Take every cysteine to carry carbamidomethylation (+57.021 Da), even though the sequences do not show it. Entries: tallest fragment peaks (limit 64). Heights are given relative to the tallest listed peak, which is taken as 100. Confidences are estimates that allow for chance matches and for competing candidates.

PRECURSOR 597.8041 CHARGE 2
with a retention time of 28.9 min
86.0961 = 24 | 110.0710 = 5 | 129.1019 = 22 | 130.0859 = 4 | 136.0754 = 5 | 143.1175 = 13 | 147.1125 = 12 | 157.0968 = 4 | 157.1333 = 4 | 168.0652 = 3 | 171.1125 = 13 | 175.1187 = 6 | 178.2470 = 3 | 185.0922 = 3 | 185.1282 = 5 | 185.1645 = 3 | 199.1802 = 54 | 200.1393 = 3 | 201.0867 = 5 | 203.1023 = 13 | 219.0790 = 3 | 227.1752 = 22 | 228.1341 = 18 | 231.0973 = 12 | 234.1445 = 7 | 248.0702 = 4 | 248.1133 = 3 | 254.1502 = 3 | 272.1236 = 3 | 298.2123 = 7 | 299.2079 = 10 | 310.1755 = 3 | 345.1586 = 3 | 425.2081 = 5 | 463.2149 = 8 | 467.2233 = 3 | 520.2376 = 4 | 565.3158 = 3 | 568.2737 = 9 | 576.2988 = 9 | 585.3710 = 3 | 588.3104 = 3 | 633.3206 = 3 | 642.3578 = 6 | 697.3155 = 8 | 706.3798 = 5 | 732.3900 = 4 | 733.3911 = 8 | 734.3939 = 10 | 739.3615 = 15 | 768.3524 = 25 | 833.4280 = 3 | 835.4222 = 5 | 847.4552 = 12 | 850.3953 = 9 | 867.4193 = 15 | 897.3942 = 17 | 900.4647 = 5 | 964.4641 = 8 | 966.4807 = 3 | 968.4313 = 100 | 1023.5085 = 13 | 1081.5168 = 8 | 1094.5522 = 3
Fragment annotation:
immonium L/I 86.10
immonium Y 136.08
int(IA-CO) 157.13
y1 175.12
int(IA) 185.13
a2 199.18
int(AE) 201.09
int(ET-CO) 203.10
b2 227.18
int(ET) 231.10
int(AEA) 272.12
b3 298.21
y3 467.22
y4 568.27
y5 697.32
y6 768.35
y7 897.39
y8 968.43
y9 1081.52
Top candidate: IIAEAETYER, almost certain, 99%
Mods: none
Monoisotopic mass: 1193.5928 Da
Explained intensity: 52%
Bonds covered: 8 of 9
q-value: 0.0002
Neutral mass: 1193.594 Da
Probably co-isolated: VAGVQYINDSK (2+), giving y1 147.11, b2 171.11, b3 228.13, y2 234.14, y4 463.21, y5 576.30, y6 739.36, y7 867.42, y9 1023.51, y10 1094.55

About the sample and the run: Species of origin: Prevotella intermedia ATCC 25611 = DSM 20706. Sample conditions: strain: ATCC 25611. Digestion of the proteins employed trypsin. Run on Orbitrap Fusion Lumos.